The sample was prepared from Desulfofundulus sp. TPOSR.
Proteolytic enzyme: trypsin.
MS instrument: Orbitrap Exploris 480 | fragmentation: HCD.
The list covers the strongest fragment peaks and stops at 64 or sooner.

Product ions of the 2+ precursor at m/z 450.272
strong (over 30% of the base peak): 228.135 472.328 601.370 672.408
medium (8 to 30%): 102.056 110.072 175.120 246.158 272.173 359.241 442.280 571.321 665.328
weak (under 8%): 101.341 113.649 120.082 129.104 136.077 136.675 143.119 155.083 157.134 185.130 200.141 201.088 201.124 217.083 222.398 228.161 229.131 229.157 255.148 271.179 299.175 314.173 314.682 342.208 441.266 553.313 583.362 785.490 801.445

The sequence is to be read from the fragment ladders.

Neutral mass 898.529 Da (precursor m/z 450.272, 2+).

y ladder, read from the C-terminal end, beginning with water plus a proton (19.018):
y1 175.120: +156.102 = R
y2 246.158: +71.038 = A
y3 359.241: +113.083 = L/I
y4 472.328: +113.087 = L/I
y5 601.370: +129.042 = E
y6 672.408: +71.038 = A
y7 785.490: +113.082 = L/I
Last y ion to whole peptide (MH+): 114.05 = a mass that would fit N, or G + G

b series, read from the N-terminus, starting from a proton (1.007):
b(n) 228.135: +227.128 = maybe A + R, or L/I + N, or Q + V; order not shown
b(n) 299.175: +71.040 = A

Partial sequence: {114.05}LAELLAR. Read L as L or I.

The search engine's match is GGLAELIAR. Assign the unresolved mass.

The gap of 114.05 is GG, calculated 114.043.
Its calculated mass is 898.524 Da, and the precursor gives 898.529.

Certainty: 0.99
Peak assignments:
102.06: imm E
157.13: int(LA-CO)
175.12: y1
185.13: int(LA)
200.14: a3
201.09: int(AE)
228.14: b3
229.13: y2-NH3
246.16: y2
271.18: a4
299.18: b4
314.17: int(LAE)
359.24: y3
441.27: prec-H2O^2
472.33: y4
583.36: y5-H2O
601.37: y5
672.41: y6
785.49: y7